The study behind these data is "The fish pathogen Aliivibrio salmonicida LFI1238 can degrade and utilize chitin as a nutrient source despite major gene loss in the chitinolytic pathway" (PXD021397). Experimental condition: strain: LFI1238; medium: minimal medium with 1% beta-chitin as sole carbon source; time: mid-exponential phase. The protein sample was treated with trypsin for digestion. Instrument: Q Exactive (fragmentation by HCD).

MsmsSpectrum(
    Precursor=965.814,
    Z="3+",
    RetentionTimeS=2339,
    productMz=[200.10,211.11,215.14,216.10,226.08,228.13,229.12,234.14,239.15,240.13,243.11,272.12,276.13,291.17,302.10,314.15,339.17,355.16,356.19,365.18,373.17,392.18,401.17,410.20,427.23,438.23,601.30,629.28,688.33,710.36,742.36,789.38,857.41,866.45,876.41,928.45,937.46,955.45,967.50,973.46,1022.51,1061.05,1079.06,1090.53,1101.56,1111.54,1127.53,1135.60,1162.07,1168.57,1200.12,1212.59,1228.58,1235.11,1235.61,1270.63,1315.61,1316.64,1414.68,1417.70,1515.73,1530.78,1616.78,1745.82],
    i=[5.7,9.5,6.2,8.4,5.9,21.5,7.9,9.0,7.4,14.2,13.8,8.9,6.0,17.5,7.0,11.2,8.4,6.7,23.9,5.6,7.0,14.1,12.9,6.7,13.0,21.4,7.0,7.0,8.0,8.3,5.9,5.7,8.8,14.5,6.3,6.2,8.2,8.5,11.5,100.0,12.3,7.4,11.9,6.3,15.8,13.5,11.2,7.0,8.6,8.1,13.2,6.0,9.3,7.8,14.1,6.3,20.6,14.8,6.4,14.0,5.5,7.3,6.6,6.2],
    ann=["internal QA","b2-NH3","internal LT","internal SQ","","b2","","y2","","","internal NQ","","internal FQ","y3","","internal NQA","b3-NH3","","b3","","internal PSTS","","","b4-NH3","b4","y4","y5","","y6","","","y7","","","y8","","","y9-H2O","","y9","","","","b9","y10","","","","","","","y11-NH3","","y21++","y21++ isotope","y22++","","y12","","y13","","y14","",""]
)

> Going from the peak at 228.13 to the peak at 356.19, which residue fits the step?
Observed difference: 128.06. Matching residue: glutamine (Q). Residue mass: 128.06.

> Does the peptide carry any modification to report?
No, nothing to report.

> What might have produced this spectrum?
  LNQAFSDKWFQLTSQKPSTSYFGSK | confident